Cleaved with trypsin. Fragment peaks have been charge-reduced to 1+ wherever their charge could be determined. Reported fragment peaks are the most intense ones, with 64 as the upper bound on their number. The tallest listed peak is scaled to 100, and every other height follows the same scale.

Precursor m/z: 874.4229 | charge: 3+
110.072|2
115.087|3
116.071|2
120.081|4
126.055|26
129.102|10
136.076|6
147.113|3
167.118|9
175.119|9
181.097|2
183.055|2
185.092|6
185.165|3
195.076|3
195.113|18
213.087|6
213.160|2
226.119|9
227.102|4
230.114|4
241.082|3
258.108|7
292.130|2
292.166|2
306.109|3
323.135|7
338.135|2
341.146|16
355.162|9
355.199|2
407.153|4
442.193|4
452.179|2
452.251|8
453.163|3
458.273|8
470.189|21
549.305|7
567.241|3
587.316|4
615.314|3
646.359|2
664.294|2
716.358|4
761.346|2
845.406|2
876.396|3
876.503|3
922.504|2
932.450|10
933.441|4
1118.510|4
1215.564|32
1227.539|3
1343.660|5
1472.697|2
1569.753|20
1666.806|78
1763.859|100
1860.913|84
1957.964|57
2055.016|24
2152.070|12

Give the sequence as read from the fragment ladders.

The 3+ precursor ion, m/z 874.4229, has neutral mass 2620.247 Da.

Reading from the C-terminal end, the y series starts at water plus a proton (19.018):
y1 175.119: +156.101 = R
y ion 458.273: +283.154 = a stretch that the mass alone does not identify
y ion 587.316: +129.043 = E
y ion 716.358: +129.042 = E
y ion 845.406: +129.048 = E
y ion 1118.510: +273.104 = perhaps C(+57.02) + L/I, or S + W (order unknown)
y ion 1215.564: +97.054 = P
y ion 1343.660: +128.096 = K
y ion 1472.697: +129.037 = E
y ion 1569.753: +97.056 = P
y ion 1666.806: +97.053 = P
y ion 1763.859: +97.053 = P
y ion 1860.913: +97.054 = P
y ion 1957.964: +97.051 = P
y ion 2055.016: +97.052 = P
y ion 2152.070: +97.054 = P
Delta mass, final y ion to intact peptide (MH+): 469.18 = a stretch that the mass alone does not identify

b ladder, starting at 1.007 for a proton, read from the N-terminus:
b2 213.087: +212.080 = perhaps D + P (order unknown)
b3 341.146: +128.059 = Q
b4 470.189: +129.043 = E
b5 567.241: +97.052 = P
b6 664.294: +97.053 = P
b7 761.346: +97.052 = P

That gives (212.080 Da)QEPPPPPPPEKP(273.104 Da)EEE(283.154 Da)R; these steps do not settle the rest.

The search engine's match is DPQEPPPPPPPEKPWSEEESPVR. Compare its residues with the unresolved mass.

212.080: DP, 212.080 by calculation
273.104: WS, 273.111 by calculation
283.154: SPV, 283.153 by calculation
The peptide's calculated mass is 2620.245 Da.

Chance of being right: 0.99
Peak annotations: y1 +R = 175.119 | y4 +SPV = 458.273 | y5 +E = 587.316 | y6 +E = 716.358 | y7 +E = 845.406 | y9 +WS = 1118.510 | y10 +P = 1215.564 | y11 +K = 1343.660 | y12 +E = 1472.697 | y13 +P = 1569.753 | y14 +P = 1666.806 | y15 +P = 1763.859 | y16 +P = 1860.913 | y17 +P = 1957.964 | y18 +P = 2055.016 | y19 +P = 2152.070 | b2 +DP = 213.087 | b3 +Q = 341.146 | b4 +E = 470.189 | b5 +P = 567.241 | b6 +P = 664.294 | b7 +P = 761.346 | b2-H2O = 195.076 | b3-H2O = 323.135 | b4-H2O = 452.179 | b4-NH3 = 453.163 | a2 = 185.092 | a4 = 442.193 | internal-PP-CO = 167.118 | internal-PP = 195.113 | internal-PQ = 226.119 | internal-EP = 227.102 | internal-QE-CO = 230.114 | internal-QE = 258.108 | internal-PPP = 292.166 | internal-PQE = 355.162 | internal-PEK = 355.199 | internal-PPEK = 452.251 | internal-PPPEK = 549.305 | internal-PPPPPE = 615.314 | internal-PPPPEK = 646.359